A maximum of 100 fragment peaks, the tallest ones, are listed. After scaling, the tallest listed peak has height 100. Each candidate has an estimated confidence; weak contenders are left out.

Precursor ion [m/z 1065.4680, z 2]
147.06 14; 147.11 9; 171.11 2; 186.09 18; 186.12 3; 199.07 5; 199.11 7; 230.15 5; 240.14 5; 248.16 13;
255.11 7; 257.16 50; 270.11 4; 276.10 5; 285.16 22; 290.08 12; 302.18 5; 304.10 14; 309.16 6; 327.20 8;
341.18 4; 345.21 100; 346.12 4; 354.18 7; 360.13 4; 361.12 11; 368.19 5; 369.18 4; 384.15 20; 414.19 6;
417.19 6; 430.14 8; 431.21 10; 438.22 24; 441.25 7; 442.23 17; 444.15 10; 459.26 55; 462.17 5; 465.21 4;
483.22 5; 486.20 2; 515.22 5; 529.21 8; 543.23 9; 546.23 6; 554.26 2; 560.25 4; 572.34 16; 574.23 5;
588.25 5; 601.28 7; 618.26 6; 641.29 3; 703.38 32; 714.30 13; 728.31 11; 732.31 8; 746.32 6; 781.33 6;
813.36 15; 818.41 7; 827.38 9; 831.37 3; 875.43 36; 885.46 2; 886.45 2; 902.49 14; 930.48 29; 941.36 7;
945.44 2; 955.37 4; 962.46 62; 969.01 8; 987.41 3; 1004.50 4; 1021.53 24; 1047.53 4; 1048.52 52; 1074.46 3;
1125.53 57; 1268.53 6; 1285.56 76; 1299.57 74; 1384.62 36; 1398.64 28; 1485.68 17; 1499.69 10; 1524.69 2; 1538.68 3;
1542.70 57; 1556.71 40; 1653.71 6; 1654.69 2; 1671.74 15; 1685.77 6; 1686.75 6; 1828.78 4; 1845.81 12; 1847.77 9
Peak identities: 147.11 is y(1) +K, 248.16 is y(2) +T, 345.21 is y(3) +P, 459.26 is y(4) +N, 572.34 is y(5) +L, 703.38 is y(6) +M, 818.41 is y(7) +D, 875.43 is y(8) +G, 962.46 is y(9) +S, 1125.53 is y(10) +Y, 1285.56 is y(11) +C(cam), 1384.62 is y(12) +V, 1485.68 is y(13) +T, 1542.70 is y(14) +G, 1671.74 is y(15) +E, 186.09 is b(3) +AGG, 285.16 is b(4) +V, 588.25 is b(6) +C(pam)E, 746.32 is b(8) +GT, 230.15 is y(2)-H2O, 327.20 is y(3)-H2O, 441.25 is y(4)-H2O, 442.23 is y(4)-NH3, 945.44 is y(9)-NH3, 554.26 is y(10)-H2O^2, 1268.53 is y(11)-NH3, 1524.69 is y(14)-H2O, 728.31 is b(8)-H2O, 827.38 is b(9)-H2O, 987.41 is b(10)-H2O, 257.16 is a(4), 560.25 is a(6), 171.11 is internal PT-CO, 199.11 is internal PT, 276.10 is internal C(pam)E-CO, 304.10 is internal C(pam)E, 361.12 is internal C(pam)EG, 462.17 is internal C(pam)EGT
Interpretation: AGGVC(pam)EGTVC(cam)YSGDMLNPTK (confidence 0.90)
Modified residues: propionamide on C5 and carbamidomethylation on C10; Calculated mass: 2128.9228 Da; Precursor mass error: -0.6 ppm; Bond coverage: 17 of 19; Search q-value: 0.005; Source protein: Pyruvate carboxylase (SMACR_05967, A0A8S8ZUM7); Taxon: Sordaria macrospora; Neutral mass: 2128.921 Da; Residues whose order the peaks leave open: A1-G3

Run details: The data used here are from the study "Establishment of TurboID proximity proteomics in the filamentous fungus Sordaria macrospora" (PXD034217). Taxonomy: Sordaria macrospora. Sample details: material: mycelium; medium: Sordaria Westergaard's medium with 50 nM biotin and 40 mg/L arginine; time: 4 days growth; treatment: biotin boost 10 µM, 30 min; extract: biotin affinity purification (Strep-Tactin). Proteins were proteolysed with trypsin. Mass spectrometer: Q Exactive HF. Charge deconvolution was applied to those fragments whose charge was readable.